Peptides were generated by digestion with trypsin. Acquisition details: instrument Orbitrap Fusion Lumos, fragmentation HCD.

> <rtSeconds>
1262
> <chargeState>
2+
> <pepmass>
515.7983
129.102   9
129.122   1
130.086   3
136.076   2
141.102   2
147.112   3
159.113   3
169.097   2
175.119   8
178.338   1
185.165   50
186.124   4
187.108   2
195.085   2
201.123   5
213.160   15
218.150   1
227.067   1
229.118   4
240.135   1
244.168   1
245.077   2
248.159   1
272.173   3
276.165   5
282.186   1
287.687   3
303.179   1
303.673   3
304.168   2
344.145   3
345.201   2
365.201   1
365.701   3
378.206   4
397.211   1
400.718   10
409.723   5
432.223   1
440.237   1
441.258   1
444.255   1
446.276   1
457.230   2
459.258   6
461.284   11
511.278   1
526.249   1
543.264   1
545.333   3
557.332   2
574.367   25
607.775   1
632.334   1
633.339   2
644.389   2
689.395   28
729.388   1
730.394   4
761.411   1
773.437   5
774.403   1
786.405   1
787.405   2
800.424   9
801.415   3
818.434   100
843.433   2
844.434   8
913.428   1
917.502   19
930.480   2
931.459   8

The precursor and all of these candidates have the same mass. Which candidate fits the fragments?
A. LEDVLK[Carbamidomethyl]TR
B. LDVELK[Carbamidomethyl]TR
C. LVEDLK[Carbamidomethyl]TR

C. b and y ions matched: 8 for A, 9 for B and 13 for C.

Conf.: 0.90
Annotation:
ion	m/z
y6	818.434
a2	185.165
y5	689.395
y4	574.367
y7	917.502
b2	213.160
y3	461.284
y6-H2O 2+	400.718
y6-H2O	800.424
y1	175.119
y7 2+	459.258
y6 2+	409.723
y2	276.165
internal VE-CO	201.123
internal VE	229.118
y6-NH3	801.415
y4 2+	287.687
internal VED	344.145
y5 2+	345.201
internal ED	245.077
b4	457.230
y3-NH3	444.255
internal ED-H2O	227.067